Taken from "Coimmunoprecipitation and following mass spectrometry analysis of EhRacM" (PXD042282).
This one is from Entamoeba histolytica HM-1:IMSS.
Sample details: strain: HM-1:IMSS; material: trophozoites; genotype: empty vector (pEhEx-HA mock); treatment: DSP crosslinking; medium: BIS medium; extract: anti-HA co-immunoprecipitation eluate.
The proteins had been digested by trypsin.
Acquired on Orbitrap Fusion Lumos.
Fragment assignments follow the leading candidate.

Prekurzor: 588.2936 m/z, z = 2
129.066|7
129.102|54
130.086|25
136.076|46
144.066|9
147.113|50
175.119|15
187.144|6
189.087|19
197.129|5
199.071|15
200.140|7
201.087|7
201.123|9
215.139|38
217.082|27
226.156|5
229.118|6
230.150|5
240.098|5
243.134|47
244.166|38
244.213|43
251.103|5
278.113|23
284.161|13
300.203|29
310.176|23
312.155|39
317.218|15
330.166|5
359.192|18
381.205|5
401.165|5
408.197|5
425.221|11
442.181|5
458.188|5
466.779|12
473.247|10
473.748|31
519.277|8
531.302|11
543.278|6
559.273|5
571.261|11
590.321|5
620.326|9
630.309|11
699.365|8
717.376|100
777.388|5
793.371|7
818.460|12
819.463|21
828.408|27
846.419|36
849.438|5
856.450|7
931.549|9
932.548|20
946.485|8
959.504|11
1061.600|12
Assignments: y1-H2O = 129.102 | y1-NH3 = 130.086 | y1 = 147.113 | a2 = 189.087 | b2-H2O = 199.071 | b2 = 217.082 | b3-H2O = 312.155 | y3 = 317.218 | b3 = 330.166 | y7^2 = 359.192 | int. PTSD = 401.165 | int. PTSDG = 458.188 | y5 = 519.277 | y6 = 620.326 | y7-H2O = 699.365 | y7 = 717.376 | y8-H2O = 828.408 | y8 = 846.419 | y9 = 959.504
Call: DTIEPTSDGIK (very strong)
Modified residues: none
Calculated mass: 1174.5717 Da
Bond coverage: 7 of 10
From protein: Peroxiredoxin (EHI_123390, B1N5A8)
Location: 217-227
Protein's organism: Entamoeba histolytica
Measured neutral mass: 1174.573 Da
Residues the ladder does not order: D1-T2, S7-D8, G9-I10